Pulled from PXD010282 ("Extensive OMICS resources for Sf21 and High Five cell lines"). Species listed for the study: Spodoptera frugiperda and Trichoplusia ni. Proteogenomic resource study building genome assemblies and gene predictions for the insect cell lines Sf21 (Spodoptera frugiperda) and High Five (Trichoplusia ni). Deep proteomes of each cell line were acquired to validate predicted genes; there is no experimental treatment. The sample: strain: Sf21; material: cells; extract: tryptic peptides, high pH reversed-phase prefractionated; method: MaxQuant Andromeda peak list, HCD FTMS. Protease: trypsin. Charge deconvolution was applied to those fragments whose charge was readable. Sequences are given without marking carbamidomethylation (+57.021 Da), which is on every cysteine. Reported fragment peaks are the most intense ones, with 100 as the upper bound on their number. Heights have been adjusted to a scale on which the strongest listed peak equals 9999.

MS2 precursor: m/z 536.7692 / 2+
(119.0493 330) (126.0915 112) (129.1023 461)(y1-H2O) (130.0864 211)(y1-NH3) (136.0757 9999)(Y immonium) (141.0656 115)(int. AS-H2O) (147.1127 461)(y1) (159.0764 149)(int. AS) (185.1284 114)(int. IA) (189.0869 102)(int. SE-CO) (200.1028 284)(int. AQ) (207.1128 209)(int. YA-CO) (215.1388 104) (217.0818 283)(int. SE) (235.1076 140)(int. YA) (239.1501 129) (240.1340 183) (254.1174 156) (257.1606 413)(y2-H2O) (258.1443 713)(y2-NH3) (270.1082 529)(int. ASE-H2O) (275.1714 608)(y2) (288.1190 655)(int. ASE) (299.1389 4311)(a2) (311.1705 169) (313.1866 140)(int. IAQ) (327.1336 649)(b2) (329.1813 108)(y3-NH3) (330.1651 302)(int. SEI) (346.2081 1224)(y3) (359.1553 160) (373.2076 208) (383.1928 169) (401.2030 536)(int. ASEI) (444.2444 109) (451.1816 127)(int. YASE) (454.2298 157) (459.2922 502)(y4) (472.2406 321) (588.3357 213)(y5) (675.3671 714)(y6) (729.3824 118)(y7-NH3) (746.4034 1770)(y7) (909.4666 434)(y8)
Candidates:
1. YYASEIAQK (confidence 0.99)
Formula: C49H73N11O16
Bond coverage: 8 of 8
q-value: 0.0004
Organism: Spodoptera frugiperda
Observed mass: 1071.524 Da